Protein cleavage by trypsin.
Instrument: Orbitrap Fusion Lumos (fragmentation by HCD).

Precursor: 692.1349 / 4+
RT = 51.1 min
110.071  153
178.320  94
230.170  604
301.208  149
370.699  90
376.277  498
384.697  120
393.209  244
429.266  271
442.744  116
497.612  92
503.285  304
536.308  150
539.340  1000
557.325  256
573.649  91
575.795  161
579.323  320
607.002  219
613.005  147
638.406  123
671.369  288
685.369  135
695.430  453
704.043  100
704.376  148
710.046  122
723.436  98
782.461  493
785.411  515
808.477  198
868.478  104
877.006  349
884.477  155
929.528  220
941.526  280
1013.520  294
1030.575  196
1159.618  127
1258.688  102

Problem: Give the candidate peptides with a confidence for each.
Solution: [TMT6plex]-AQQNNVEHK[TMT6plex]VETFSGVYK[TMT6plex]
Reliability: firm, 99%

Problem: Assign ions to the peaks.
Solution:
m/z 110.071: H immonium
m/z 230.170: whole tag
m/z 301.208: b1
m/z 376.277: y1
m/z 429.266: b2
m/z 503.285: b9^3
m/z 536.308: b10^3
m/z 539.340: y2
m/z 557.325: b3
m/z 575.795: b8^2
m/z 579.323: b11^3
m/z 613.005: b12^3
m/z 638.406: y3
m/z 671.369: b4
m/z 695.430: y4
m/z 710.046: b15^3
m/z 723.436: internal VEHK[TMT6plex]
m/z 782.461: y5
m/z 785.411: b5
m/z 808.477: y10^2
m/z 868.478: b11^2
m/z 877.006: y11^2
m/z 884.477: b6
m/z 929.528: y6
m/z 941.526: y12^2
m/z 1013.520: b7
m/z 1030.575: y7
m/z 1159.618: y8
m/z 1258.688: y9

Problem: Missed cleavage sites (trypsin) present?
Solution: 1; cleavage was missed after K9.

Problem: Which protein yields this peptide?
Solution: Small ribosomal subunit protein eS7 (RPS7, P62081), residues 161 to 178.

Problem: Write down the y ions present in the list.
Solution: y1, y2, y3, y4, y5, y6, y7, y8, y9, y10, y11 and y12.

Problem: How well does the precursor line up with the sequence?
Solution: Calc. m/z 692.1352, error -0.4 ppm.